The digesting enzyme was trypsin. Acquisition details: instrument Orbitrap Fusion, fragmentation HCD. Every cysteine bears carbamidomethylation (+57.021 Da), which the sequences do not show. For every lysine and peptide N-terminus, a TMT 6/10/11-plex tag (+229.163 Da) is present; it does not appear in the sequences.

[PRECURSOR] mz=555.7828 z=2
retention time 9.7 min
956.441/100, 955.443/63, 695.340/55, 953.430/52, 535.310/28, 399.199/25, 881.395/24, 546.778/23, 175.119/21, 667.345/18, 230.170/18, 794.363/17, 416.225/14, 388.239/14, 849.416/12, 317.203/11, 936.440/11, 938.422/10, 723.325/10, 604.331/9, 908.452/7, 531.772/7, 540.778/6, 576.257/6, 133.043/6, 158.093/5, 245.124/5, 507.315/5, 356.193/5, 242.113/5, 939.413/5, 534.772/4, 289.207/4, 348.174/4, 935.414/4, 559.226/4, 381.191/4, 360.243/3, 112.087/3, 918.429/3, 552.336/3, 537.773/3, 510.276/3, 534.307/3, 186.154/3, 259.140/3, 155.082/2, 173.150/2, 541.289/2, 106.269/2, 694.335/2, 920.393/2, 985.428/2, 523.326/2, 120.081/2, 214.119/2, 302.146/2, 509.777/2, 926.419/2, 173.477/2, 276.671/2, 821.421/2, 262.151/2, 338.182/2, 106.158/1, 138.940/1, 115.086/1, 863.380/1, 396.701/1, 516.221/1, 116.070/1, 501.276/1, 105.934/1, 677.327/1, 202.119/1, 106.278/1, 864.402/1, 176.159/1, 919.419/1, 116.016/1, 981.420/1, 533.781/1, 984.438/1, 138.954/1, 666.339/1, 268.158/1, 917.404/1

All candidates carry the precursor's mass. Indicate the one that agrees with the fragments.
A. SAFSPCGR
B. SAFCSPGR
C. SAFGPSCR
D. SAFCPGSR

It's D: SAFCPGSR. Compare the matched b and y ions: 8 for A, 10 for B, 8 for C and 12 for D.

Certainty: 99%
Fragment matches: 175.119 y1, 262.151 y2, 416.225 y4, 576.257 y5, 723.325 y6, 794.363 y7, 317.203 b1, 388.239 b2, 535.310 b3, 695.340 b4, 849.416 b6, 936.440 b7, 158.093 y1-NH3, 245.124 y2-NH3, 302.146 y3-NH3, 399.199 y4-NH3, 559.226 y5-NH3, 677.327 b4-H2O, 918.429 b7-H2O, 289.207 a1, 360.243 a2, 507.315 a3, 667.345 a4, 821.421 a6, 908.452 a7, 546.778 prec-H2O++, 242.113 internal PGS, 112.087 immonium R-NH3, 120.081 immonium F, 133.043 immonium C(cam), 230.170 tag ion